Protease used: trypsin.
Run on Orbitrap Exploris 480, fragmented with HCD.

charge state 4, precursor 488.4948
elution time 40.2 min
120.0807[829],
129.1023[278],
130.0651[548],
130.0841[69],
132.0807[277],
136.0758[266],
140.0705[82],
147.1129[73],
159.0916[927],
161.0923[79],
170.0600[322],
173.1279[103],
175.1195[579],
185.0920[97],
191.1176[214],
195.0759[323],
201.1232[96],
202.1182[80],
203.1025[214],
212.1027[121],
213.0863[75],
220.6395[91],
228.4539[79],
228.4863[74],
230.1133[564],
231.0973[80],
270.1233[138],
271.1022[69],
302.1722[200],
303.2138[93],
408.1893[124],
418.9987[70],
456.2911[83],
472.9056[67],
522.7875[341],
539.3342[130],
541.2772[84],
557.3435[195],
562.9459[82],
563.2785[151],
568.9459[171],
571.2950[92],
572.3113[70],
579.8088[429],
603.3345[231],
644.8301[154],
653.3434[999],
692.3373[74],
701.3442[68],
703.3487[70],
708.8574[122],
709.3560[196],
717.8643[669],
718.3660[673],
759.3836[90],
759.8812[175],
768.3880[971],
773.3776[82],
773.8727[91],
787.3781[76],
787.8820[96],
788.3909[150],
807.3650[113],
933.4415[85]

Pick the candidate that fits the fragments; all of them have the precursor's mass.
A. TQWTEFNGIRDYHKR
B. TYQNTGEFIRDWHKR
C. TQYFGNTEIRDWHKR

A, TQWTEFNGIRDYHKR. b and y ions matched to peaks: 12 for A, 4 for B and 4 for C.

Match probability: 0.99
Assignments: imm(F) 120.0807; imm(Y) 136.0758; imm(W) 159.0916; y(1) 175.1195; a(2) 202.1182; TE-CO internal 203.1025; b(2)-H2O 212.1027; b(2)-NH3 213.0863; y(3)++ 220.6395; b(2) 230.1133; TE internal 231.0973; y(4)++ 302.1722; y(2) 303.2138; y(8)++ 522.7875; y(9)-NH3++ 571.2950; y(9)++ 579.8088; y(4) 603.3345; y(10)-NH3++ 644.8301; y(10)++ 653.3434; y(11)-H2O++ 708.8574; y(11)-NH3++ 709.3560; y(11)++ 717.8643; y(5) 718.3660; y(12)-H2O++ 759.3836; y(12)-NH3++ 759.8812; y(12)++ 768.3880
Probable co-eluting peptide: SRVITVDGNICTGK, 3+, precursor 488.26. Ions: y(1) 147.1129; y(4) 408.1893; b(4) 456.2911; b(5) 557.3435; y(7) 692.3373; y(8) 807.3650